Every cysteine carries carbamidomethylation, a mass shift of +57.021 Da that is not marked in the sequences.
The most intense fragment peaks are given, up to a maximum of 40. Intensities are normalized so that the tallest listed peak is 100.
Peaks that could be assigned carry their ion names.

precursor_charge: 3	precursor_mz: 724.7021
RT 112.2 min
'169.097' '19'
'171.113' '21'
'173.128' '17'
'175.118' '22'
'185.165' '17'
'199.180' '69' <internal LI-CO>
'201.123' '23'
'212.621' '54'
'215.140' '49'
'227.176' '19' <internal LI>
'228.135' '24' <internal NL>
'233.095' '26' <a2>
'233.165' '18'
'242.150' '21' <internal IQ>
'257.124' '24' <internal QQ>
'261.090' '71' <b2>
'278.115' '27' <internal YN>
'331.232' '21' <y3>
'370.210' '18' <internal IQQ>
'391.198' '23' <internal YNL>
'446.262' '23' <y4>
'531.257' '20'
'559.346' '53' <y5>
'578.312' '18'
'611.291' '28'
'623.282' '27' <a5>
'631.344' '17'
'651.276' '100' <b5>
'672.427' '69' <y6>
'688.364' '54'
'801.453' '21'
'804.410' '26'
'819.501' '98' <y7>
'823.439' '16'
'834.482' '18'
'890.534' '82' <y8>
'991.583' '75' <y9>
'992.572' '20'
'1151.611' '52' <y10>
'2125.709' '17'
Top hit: MEYNLIQQCTAFLLDALK as its M+1 isotope 0.90
Modified residues: only the fixed ones
Elemental formula: C97H155N23O29S2
Calculated mass: 2170.0802 Da
Bond coverage: 10 of 17
Measured neutral mass: 2171.084 Da (M+1 peak)

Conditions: The sample was sourced from Homo sapiens. Conditions of this sample: material: lung tissue; clinical group: adjacent non-malignant lung tissue; method: nanoLC-MS/MS, Q Exactive Plus, data-dependent, label-free. Dissociation method: HCD.